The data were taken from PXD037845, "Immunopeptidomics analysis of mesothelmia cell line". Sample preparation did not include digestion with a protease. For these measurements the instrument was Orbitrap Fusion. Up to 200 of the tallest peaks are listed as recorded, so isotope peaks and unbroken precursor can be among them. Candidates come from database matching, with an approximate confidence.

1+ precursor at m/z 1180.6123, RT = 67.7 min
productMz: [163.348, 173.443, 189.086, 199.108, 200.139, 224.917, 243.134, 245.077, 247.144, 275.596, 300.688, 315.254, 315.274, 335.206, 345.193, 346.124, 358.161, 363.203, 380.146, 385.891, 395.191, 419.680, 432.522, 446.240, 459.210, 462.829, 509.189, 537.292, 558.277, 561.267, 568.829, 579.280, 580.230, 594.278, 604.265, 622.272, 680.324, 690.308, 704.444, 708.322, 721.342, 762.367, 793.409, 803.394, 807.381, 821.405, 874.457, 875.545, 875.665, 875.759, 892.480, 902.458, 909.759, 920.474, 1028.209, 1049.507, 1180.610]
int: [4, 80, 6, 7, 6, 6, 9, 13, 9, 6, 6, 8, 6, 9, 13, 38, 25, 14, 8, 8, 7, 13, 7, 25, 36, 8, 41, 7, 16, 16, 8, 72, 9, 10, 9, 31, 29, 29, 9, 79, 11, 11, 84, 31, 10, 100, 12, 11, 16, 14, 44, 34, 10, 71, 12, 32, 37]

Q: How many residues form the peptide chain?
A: Peptide length = 10 residues.

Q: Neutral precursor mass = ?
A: 1179.605 Da, found by subtracting 1.00728 from the m/z and multiplying the difference by 1.

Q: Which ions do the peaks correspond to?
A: b2 +KA (200.139) | b3 +Y (363.203) | b5 +TD (579.280) | b6 +E (708.322) | b7 +L (821.405) | b8 +V (920.474) | b9 +E (1049.507) | y2-H2O (243.134) | b5-H2O (561.267) | b6-H2O (690.308) | b7-H2O (803.394) | b8-H2O (902.458) | a3 (335.206) | a6 (680.324) | a7 (793.409) | a8 (892.480) | prec (1180.610) | int. TDE (346.124) | int. DEL (358.161) | int. YTD (380.146) | int. TDEL (459.210) | int. YTDE (509.189)

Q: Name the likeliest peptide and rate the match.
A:
  KAYTDELVEL - 0.99

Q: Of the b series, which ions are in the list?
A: b2, b3, b5, b6, b7, b8 and b9.

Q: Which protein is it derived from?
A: Protein ENL (MLLT1, Q03111), residues 493 to 502.

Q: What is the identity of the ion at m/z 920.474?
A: Identity of m/z 920.474: b8 - the first 8 residues (KAYTDELV), charge 1+.

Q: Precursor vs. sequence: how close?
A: +2.3 ppm, based on a calculated m/z of 1180.6096.